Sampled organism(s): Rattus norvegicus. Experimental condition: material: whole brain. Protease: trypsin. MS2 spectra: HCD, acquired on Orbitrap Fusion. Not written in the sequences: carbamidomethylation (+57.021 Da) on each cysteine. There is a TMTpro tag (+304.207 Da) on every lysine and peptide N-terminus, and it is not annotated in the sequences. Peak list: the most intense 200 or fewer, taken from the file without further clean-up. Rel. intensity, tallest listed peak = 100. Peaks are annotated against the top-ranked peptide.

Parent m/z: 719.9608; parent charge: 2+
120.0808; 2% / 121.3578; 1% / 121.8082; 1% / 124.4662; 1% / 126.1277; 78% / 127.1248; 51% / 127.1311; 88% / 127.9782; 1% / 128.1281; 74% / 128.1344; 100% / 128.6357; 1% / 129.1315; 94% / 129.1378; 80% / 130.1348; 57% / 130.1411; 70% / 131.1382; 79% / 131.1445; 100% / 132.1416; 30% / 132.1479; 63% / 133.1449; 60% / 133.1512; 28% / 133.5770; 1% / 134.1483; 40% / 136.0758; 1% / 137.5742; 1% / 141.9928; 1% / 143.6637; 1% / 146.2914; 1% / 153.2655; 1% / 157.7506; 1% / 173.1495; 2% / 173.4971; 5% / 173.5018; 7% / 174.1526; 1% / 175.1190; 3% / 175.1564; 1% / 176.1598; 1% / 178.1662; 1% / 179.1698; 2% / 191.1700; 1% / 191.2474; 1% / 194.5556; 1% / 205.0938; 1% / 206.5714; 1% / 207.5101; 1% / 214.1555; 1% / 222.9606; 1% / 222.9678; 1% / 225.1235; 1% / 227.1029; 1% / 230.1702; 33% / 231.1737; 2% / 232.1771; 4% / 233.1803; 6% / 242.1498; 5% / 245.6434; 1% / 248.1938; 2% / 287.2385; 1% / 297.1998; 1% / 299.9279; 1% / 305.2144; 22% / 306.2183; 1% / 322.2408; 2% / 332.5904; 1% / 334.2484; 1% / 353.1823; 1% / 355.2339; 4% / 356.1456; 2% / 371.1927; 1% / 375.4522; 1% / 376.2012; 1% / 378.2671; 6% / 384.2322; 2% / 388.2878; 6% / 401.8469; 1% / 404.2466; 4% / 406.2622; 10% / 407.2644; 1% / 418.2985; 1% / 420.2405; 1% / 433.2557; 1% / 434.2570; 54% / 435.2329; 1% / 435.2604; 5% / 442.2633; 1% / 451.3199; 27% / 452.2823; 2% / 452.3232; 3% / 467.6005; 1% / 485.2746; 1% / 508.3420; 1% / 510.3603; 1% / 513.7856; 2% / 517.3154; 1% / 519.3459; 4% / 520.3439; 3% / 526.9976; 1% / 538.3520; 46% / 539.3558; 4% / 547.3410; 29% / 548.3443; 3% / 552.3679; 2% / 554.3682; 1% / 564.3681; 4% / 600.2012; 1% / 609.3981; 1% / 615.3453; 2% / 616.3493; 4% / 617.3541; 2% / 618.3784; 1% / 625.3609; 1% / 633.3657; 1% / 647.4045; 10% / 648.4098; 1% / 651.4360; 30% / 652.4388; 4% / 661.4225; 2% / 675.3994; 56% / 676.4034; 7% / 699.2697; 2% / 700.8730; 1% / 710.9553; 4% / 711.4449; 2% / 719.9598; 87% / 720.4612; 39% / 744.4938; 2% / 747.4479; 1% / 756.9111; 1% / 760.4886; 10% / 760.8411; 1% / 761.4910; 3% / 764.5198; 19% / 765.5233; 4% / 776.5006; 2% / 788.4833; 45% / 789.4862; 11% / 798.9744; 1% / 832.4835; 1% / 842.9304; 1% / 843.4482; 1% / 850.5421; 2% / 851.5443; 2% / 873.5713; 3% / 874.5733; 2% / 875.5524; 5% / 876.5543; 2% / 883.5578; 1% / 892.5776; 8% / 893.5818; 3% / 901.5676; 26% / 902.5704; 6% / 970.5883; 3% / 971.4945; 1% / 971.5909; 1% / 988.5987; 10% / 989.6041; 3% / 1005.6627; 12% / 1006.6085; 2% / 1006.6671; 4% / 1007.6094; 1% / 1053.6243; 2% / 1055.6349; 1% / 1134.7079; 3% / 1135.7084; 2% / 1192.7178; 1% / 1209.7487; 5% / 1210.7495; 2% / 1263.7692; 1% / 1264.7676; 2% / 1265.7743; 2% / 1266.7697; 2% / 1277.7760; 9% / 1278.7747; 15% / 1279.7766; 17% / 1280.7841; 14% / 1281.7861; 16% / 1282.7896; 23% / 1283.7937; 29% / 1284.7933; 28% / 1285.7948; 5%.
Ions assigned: 451.3199 y1, 538.3520 y2, 651.4360 y3, 764.5198 y4, 892.5776 y5, 1005.6627 y6, 434.2570 b1, 547.3410 b2, 675.3994 b3, 788.4833 b4, 901.5676 b5, 988.5987 b6, 520.3439 y2-H2O, 875.5524 y5-NH3, 883.5578 b5-H2O, 970.5883 b6-H2O, 406.2622 a1, 519.3459 a2, 647.4045 a3, 760.4886 a4, 873.5713 a5, 710.9553 precursor-H2O^2, 711.4449 precursor-NH3^2, 719.9598 precursor^2, 214.1555 int(LQ-CO), 242.1498 int(LQ), 355.2339 int(LQL), 442.2633 int(QLLS), 305.2144 whole tag, 126.1277 reporter, 127.1248 reporter, 127.1311 reporter, 128.1281 reporter, 128.1344 reporter, 129.1315 reporter, 129.1378 reporter, 130.1348 reporter, 130.1411 reporter, 131.1382 reporter, 131.1445 reporter, 132.1416 reporter, 132.1479 reporter, 133.1449 reporter, 133.1512 reporter, 134.1483 reporter, 306.2183 whole tag+i, 407.2644 a1+i, 435.2604 b1+i, 452.3232 y1+i, 539.3558 y2+i, 548.3443 b2+i, 648.4098 a3+i, 652.4388 y3+i, 676.4034 b3+i, 720.4612 precursor^2+i, 761.4910 a4+i, 765.5233 y4+i, 789.4862 b4+i, 874.5733 a5+i, 876.5543 y5-NH3+i, 893.5818 y5+i, 902.5704 b5+i, 971.5909 b6-H2O+i, 989.6041 b6+i, 1006.6671 y6+i
Suggested sequence: ELQLLSK 98%
Formula: C53[13C]14H117N11[15N]4O18
Calculated monoisotopic mass: 1437.9052 Da
Error: +1.3 ppm
Intensity explained: 82%
Bonds covered: 6 of 6
Order taken from the database: none